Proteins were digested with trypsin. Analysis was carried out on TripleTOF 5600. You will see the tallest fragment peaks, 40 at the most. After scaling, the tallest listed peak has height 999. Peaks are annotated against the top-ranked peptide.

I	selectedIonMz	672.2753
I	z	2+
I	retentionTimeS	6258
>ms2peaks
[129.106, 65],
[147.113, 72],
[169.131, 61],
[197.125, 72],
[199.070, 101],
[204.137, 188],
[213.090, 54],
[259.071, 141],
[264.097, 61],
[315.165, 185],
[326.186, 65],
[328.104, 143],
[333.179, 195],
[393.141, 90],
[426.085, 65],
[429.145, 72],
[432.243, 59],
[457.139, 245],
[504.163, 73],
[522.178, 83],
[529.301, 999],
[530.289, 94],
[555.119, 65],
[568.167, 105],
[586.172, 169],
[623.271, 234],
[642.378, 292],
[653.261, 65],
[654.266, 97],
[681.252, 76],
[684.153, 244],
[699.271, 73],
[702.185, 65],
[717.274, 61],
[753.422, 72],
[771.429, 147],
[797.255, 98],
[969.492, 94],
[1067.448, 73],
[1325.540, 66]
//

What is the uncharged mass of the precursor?
Neutral mass: 1342.536 Da; formula: (m/z − 1.00728) × 2.

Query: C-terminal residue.
K (lysine).

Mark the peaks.
147.113 y1
204.137 y2
333.179 y3
432.243 y4
529.301 y5
642.378 y6
771.429 y7
1067.448 y9
315.165 y3-H2O
753.422 y7-H2O
969.492 y9-H3PO4
259.071 b2-H2O
555.119 b4-H2O
684.153 b5-H2O
717.274 b6-H3PO4
797.255 b6-H2O

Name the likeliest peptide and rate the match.
EM[+15.9949]S[+79.9663]EELPVEGK, almost certain

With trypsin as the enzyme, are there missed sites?
Zero.

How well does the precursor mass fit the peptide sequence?
The computed m/z is 672.2755; the error is therefore -0.2 ppm.

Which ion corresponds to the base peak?
m/z 529.301: y5, the last 5 residues (PVEGK), charge 1+.

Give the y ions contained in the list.
y1, y2, y3, y4, y5, y6, y7 and y9.